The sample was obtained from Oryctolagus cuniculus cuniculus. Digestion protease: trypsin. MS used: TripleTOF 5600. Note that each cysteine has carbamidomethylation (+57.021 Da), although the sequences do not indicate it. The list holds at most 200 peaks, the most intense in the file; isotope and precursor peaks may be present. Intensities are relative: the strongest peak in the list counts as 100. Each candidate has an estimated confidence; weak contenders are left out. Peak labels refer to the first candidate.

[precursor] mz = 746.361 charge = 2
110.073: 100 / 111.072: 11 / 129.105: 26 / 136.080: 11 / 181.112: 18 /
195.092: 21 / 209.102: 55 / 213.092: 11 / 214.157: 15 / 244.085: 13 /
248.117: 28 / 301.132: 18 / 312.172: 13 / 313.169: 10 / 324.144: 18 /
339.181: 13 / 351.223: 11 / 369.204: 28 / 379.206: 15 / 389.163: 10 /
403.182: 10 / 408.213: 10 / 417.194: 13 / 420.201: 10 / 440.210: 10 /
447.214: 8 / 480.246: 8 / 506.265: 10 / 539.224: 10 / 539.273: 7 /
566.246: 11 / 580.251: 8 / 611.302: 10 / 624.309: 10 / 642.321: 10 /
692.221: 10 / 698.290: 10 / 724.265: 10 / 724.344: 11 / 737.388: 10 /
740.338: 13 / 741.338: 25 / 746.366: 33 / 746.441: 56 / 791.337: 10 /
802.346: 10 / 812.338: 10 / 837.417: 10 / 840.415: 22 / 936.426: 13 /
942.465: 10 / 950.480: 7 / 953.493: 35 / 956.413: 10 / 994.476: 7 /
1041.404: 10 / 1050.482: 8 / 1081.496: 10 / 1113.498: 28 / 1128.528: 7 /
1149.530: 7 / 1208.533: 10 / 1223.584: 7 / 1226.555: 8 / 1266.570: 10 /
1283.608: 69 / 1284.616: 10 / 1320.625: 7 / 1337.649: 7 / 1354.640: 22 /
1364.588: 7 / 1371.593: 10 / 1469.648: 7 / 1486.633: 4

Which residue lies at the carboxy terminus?
R (arginine).

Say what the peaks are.
ion	m/z
y2	312.172
y3	369.204
y6	741.338
y8	953.493
y9	1113.498
y11	1283.608
y11++	642.321
y12	1354.640
b2	209.102
b4	379.206
b9	994.476
y11-NH3	1266.570
y12-NH3	1337.649
b3-H2O	248.117
a2	181.112
imm. H	110.073
y11 isotope	1284.616

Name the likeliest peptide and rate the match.
1. HAGLCIVNEEGHR | 0.99

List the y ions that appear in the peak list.
y2, y3, y6, y8, y9, y11 and y12.

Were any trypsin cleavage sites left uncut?
The peptide contains none.

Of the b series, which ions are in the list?
b2, b4 and b9.

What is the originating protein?
Peptidase M60 domain-containing protein (A0A5F9CFD8), residues 387 to 399; the same sequence is also encoded elsewhere (other genes: 2).